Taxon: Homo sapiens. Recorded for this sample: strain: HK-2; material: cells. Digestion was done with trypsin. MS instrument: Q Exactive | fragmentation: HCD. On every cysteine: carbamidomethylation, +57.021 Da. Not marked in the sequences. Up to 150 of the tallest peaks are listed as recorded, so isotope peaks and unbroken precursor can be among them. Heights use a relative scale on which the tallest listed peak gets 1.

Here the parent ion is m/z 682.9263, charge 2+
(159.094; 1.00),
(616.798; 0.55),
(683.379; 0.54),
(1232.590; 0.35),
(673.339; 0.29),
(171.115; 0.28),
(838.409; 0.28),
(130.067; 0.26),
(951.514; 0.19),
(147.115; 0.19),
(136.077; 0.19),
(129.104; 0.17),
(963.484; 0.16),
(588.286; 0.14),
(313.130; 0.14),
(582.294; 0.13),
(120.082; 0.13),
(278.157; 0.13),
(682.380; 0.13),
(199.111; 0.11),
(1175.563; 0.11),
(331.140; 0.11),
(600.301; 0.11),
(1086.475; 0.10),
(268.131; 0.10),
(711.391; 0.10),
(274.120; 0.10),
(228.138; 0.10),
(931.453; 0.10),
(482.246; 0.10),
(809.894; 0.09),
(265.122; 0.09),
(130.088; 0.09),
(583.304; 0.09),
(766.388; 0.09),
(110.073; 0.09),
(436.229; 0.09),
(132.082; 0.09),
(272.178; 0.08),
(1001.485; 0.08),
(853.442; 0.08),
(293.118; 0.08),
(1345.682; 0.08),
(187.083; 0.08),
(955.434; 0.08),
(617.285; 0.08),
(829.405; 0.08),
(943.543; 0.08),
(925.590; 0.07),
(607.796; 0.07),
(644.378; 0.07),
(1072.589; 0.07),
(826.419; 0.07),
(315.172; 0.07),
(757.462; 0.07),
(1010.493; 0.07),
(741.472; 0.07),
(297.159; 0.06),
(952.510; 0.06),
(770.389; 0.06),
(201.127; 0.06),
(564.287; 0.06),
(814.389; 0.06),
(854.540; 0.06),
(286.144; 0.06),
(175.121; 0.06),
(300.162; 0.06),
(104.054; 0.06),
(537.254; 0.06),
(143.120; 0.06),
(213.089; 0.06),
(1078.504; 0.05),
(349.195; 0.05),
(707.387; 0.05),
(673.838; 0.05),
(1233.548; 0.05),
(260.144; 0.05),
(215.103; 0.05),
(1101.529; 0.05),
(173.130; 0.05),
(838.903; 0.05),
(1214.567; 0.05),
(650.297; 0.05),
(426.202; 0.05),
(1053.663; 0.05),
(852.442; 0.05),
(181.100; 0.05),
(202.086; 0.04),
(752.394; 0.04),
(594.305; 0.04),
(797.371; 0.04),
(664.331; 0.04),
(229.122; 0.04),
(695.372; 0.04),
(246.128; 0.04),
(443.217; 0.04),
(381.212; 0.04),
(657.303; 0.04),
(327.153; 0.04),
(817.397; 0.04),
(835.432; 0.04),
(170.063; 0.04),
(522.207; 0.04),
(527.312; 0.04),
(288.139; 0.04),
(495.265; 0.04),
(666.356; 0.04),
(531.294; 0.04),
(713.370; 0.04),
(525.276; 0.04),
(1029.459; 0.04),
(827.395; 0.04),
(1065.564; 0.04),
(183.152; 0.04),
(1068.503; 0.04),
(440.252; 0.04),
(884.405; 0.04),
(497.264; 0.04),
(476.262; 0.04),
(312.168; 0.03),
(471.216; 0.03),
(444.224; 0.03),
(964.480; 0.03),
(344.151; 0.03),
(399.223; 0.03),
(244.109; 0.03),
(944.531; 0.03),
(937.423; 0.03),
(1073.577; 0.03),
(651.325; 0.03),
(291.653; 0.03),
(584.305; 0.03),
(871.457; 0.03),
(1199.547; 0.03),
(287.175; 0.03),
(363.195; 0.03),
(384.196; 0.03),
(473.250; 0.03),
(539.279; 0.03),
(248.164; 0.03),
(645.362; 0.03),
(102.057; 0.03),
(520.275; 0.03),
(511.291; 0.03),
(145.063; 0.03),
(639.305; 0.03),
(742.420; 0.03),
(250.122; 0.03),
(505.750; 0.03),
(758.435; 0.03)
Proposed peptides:
- TPIQALTLAPAIR: tentative, 50%
Neutral mass: 1363.838 Da
Fragment assignments: a2 (171.115), y1 (175.121), b2-H2O (181.100), b2 (199.111), b4 (440.252), b5 (511.291), y7 (741.472), y8 (854.540), y9 (925.590), y10 (1053.663)